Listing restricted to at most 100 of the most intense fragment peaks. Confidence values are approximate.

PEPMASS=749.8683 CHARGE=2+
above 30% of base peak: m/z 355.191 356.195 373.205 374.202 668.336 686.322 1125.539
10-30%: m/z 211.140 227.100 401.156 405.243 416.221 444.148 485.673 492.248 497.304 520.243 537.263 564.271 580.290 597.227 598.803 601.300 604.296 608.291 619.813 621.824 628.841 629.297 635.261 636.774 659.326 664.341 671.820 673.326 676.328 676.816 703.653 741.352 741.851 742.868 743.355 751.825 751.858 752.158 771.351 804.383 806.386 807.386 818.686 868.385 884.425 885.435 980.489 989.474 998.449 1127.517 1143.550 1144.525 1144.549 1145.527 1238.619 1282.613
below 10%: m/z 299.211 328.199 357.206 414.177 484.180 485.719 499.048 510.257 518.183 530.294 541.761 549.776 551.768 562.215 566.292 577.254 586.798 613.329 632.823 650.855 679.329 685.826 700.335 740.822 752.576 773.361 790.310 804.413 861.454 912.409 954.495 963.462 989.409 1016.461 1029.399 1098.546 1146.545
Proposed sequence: YPIYGVQWHPE(-18.01)K
ID confidence: leaning
Alternative assignments: none found
Neutral mass: 1497.722 Da
Labelled peaks: 355.191 is y3 +PE(-18.01)K | 492.248 is y4 +H | 806.386 is y6 +QW | 1125.539 is y9 +YGV | 1238.619 is y10 +I | 619.813 is y10++ | 668.336 is y11++ +P | 374.202 is b3 +YPI | 537.263 is b4 +Y | 1144.549 is b9 | 676.816 is b11++ +PE(-18.01) | 659.326 is y11-H2O++ | 356.195 is b3-H2O | 804.383 is b7-NH3 | 989.474 is b8-H2O | 1127.517 is b9-NH3 | 564.271 is b9-NH3++ | 741.352 is precursor-NH3++ | 530.294 is internal PIYGV | 741.851 is precursor-NH3++ isotope

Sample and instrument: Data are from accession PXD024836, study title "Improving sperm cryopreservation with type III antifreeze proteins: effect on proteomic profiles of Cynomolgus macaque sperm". Conditions of this sample: organism: Macaca fascicularis; material: sperm. Proteins were cut into peptides with trypsin. Data acquired on timsTOF Pro.